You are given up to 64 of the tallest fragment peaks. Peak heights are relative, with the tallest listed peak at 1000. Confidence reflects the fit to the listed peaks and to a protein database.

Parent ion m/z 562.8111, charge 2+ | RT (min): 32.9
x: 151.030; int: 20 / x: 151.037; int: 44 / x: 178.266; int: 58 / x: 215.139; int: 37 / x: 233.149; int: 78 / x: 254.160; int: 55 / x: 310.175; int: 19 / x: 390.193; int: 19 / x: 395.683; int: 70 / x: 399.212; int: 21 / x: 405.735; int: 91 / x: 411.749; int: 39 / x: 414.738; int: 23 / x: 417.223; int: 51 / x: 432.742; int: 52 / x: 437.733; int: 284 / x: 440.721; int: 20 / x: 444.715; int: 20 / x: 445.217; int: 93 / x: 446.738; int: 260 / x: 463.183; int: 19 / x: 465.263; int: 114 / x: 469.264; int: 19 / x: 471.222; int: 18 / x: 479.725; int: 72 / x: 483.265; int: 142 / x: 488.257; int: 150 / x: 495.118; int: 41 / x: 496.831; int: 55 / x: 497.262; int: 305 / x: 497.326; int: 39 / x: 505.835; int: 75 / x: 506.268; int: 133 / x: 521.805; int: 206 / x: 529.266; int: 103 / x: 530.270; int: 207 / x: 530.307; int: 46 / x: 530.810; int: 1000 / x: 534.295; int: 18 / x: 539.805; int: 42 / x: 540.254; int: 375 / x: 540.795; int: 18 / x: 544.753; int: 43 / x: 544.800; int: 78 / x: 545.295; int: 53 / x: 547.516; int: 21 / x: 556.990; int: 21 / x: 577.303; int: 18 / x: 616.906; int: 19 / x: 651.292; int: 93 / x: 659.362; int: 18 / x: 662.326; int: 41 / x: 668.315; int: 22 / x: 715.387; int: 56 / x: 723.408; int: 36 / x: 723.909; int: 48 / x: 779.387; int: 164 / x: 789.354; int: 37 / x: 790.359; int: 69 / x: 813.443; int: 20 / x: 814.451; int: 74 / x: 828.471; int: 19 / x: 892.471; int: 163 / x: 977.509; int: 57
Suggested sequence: RPYSM[+15.9949]KLTI (99%)
Calculated monoisotopic mass: 1123.6060 Da; Precursor error: +1.5 ppm; Explained intensity: 48%; Bond coverage: 6 of 8; From protein: Protein transport protein Sec24D (SEC24D, O94855); Protein positions: 981-989; Taxon: Homo sapiens; Observed mass: 1123.608 Da; Order not fixed by the main ion series: R1-P2, S4-M5
Peak annotations: y2 at 233.149, b2 at 254.160, b3 at 417.223, b5 at 651.292, b6 at 779.387, b6++ at 390.193, b7 at 892.471, b7++ at 446.738, b8++ at 497.262, y2-H2O at 215.139, b3-H2O at 399.212, b6-CH4SO at 715.387, b7-CH4SO at 828.471, b7-H2O++ at 437.733, b8-H2O++ at 488.257, precursor-CH4SO++ at 530.810

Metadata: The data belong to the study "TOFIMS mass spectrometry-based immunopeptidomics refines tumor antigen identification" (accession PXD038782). This sample is of Homo sapiens origin. Sample details: extract: HLA ligand immunoaffinity purification; method: Orbitrap Fusion Lumos DDA. The spectra come from peptides that were not subjected to protease digestion. Spectra were acquired by CID fragmentation.